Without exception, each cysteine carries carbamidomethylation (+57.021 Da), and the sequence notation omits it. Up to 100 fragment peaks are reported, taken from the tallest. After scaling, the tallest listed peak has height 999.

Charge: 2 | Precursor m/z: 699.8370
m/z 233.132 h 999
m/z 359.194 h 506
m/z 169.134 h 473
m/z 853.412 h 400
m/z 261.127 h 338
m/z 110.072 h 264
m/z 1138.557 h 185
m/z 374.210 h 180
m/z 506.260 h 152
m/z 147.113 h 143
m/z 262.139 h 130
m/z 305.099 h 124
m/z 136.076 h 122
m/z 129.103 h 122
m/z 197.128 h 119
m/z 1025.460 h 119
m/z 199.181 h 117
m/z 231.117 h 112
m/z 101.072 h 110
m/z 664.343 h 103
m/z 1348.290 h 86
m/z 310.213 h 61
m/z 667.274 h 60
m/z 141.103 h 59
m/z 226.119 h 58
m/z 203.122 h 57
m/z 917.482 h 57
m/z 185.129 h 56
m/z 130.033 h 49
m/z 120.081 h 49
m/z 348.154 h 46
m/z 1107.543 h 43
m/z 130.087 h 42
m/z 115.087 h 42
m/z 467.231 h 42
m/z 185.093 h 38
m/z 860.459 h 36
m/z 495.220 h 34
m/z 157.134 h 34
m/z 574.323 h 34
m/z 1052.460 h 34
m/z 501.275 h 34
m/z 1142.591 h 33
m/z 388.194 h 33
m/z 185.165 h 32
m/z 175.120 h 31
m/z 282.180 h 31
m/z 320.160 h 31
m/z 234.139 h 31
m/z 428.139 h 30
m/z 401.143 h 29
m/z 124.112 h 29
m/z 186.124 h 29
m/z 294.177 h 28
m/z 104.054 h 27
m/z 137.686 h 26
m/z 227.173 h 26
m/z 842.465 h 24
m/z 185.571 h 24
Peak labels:
  147.113 y1
  262.139 y2
  359.194 y3
  506.260 y4
  853.412 y7
  1025.460 y9
  1138.557 y10
  261.127 b2
  374.210 b3
  129.103 y1-H2O
  130.087 y1-NH3
  197.128 b2-CH4SO
  310.213 b3-CH4SO
  233.132 a2
  185.093 PS internal
  348.154 PSY internal
  104.054 immonium M
  120.081 immonium F
  136.076 immonium Y
  234.139 a2 13C
Candidate peptides:
* M(+15.99)ILGDPSYFPDK	99%
Modified residues: oxidation on M1
Bond coverage: 7 of 11
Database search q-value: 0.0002
Protein match: Rab GDP dissociation inhibitor (SMACR_01701, A0A8S9A132)
Position in protein: 299-310
Organism: Sordaria macrospora
Observed mass: 1397.659 Da

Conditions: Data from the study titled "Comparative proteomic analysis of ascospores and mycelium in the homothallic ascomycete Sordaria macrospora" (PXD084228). Species sampled: Sordaria macrospora. Conditions of this sample: genotype: wild type; medium: SWG medium. Proteins were digested with trypsin. Acquisition: HCD on Q Exactive HF.